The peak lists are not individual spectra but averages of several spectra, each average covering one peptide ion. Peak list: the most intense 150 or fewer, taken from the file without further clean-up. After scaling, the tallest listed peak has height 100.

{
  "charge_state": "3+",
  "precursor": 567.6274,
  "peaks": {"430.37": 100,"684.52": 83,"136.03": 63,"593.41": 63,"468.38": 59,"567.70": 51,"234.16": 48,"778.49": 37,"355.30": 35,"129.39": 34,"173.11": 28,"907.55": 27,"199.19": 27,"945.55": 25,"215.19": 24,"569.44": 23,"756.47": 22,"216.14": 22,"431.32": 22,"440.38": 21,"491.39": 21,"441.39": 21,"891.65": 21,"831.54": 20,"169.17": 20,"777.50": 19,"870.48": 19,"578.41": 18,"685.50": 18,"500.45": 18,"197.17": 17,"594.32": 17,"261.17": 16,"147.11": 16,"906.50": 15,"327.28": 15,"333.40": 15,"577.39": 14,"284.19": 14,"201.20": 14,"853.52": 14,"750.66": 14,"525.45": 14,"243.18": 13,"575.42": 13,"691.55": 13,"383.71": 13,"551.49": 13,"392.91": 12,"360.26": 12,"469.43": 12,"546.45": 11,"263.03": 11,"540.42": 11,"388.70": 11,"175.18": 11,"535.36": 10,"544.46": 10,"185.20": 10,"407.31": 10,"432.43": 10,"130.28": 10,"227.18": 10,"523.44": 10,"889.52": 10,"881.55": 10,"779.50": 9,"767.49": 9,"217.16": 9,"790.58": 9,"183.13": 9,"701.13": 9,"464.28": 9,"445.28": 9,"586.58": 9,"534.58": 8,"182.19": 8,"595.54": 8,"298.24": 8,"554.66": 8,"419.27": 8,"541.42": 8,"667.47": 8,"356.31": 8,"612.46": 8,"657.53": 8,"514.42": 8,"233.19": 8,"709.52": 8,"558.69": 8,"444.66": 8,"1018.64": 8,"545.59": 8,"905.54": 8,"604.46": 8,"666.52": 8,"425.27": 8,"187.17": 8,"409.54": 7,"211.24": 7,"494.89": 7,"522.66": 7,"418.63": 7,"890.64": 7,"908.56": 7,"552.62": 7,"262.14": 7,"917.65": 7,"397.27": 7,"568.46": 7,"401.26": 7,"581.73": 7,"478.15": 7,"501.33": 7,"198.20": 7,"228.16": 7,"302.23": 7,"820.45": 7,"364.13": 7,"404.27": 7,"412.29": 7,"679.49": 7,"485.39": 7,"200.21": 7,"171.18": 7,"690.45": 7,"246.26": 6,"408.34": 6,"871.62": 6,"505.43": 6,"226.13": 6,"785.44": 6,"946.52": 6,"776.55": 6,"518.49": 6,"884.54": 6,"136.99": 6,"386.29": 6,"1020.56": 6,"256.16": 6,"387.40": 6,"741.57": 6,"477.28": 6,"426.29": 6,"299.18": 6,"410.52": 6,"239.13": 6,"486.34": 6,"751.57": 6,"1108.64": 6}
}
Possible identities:
- RVVITDM(+15.99)NYYPVSK [0.99]
Modified residues: oxidation on M7
Chemical formula: C76H121N19O23S
Theoretical neutral mass: 1699.8603 Da
Share of listed intensity explained: 35%
Bond coverage: 11 of 13
Annotated peaks:
  430.37 y4
  684.52 b6
  136.03 imm(Y)
  593.41 y5
  468.38 b4
  234.16 y2
  355.30 b3
  945.55 b8
  756.47 y6
  431.32 y4 isotope
  440.38 a4
  831.54 b7
  870.48 y7
  685.50 b6 isotope
  594.32 y5 isotope
  147.11 y1
  327.28 a3
  333.40 y3
  575.42 y5-H2O
  469.43 b4 isotope
  667.47 b6-NH3
  356.31 b3 isotope
  412.29 y4-H2O
  871.62 y7 isotope
  946.52 b8 isotope
  256.16 b2
  1108.64 b9

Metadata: Source species: Zea mays. Spectra were acquired by HCD fragmentation. Fragment tolerance: 0.5 m/z.